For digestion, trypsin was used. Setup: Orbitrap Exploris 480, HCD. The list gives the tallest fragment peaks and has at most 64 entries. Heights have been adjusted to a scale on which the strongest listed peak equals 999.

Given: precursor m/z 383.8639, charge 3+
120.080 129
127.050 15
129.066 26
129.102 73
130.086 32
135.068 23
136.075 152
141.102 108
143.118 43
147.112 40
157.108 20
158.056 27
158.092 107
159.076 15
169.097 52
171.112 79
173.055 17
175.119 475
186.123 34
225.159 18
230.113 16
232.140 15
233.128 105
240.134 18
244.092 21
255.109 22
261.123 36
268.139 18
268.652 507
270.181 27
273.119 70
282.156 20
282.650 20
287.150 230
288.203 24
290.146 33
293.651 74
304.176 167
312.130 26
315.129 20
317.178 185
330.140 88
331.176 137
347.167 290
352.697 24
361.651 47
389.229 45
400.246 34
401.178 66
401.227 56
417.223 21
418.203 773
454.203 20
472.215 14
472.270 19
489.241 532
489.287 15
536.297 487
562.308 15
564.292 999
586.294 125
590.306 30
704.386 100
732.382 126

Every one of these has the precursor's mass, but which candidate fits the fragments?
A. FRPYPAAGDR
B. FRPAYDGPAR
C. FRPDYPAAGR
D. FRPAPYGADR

A = FRPYPAAGDR. b and y ions matched: 13 for A, 4 for B, 4 for C and 7 for D.

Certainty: almost certain, 99%
Peak annotations:
120.08	F immonium
129.07	internal AG
136.08	Y immonium
141.10	internal PA-CO
157.11	y1-H2O+
158.09	y1-NH3+
169.10	internal PA
173.06	internal GD
175.12	y1+
233.13	internal PY-CO
240.13	internal PAA
244.09	internal AGD
261.12	internal PY
273.12	y2-NH3+
282.65	b4++
287.15	b2-NH3+
290.15	y2+
293.65	y6++
304.18	b2+
315.13	internal AAGD
330.14	y3-NH3+
331.18	b5++
347.17	y3+
401.18	y4-NH3+
401.23	b3+
417.22	internal RPY
418.20	y4+
472.22	y5-NH3+
489.24	y5+
536.30	a4+
564.29	b4+
586.29	y6+
704.39	a6+
732.38	b6+